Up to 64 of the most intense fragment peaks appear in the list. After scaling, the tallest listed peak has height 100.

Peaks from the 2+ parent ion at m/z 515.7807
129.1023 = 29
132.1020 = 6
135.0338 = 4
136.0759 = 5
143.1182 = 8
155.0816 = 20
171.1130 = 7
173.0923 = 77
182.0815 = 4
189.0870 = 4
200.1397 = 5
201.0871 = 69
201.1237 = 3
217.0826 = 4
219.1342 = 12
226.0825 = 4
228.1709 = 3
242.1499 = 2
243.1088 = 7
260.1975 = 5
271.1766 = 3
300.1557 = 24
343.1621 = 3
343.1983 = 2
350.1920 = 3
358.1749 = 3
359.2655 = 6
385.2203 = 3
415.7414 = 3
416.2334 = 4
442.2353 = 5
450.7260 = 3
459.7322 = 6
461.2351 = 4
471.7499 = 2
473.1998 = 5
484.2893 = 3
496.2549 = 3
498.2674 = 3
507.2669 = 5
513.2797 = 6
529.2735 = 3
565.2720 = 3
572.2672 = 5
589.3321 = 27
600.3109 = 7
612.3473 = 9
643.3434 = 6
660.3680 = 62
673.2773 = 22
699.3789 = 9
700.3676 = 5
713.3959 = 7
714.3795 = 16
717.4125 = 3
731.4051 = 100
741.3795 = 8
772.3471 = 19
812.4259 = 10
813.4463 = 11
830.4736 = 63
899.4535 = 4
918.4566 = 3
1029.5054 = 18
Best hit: AEVAAKNQSL (prob. 0.99)
Mods: none; Elemental formula: C43H75N13O16; Mass error: +1.3 ppm; Explained intensity: 69%; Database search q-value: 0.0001; Source protein: DNA mismatch repair protein Mlh1 (MLH1, P40692); Stretches of unproven order: A1-E2, N7-Q8
What each peak is: 132.1020 y1, 143.1182 int(VA-CO), 171.1130 int(VA), 173.0923 a2, 200.1397 int(AK), 201.0871 b2, 201.1237 y2-H2O, 219.1342 y2, 242.1499 int(VAA), 243.1088 int(NQ), 271.1766 int(AAK), 300.1557 b3, 385.2203 int(AAKN), 415.7414 y8^2, 461.2351 y4, 471.7499 y9-NH3^2, 507.2669 precursor-NH3^2, 589.3321 y5, 643.3434 y6-NH3, 660.3680 y6, 713.3959 y7-H2O, 714.3795 y7-NH3, 731.4051 y7, 812.4259 b8, 813.4463 y8-NH3, 830.4736 y8, 899.4535 b9

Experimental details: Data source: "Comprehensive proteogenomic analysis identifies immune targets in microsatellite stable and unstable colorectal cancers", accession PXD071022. Organism: Homo sapiens. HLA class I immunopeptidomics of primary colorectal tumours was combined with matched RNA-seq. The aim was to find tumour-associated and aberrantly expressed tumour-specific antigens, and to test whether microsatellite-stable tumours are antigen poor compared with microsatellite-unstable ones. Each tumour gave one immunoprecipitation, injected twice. No protease step here; the peptides were measured undigested. The instrument in this experiment was Orbitrap Ascend.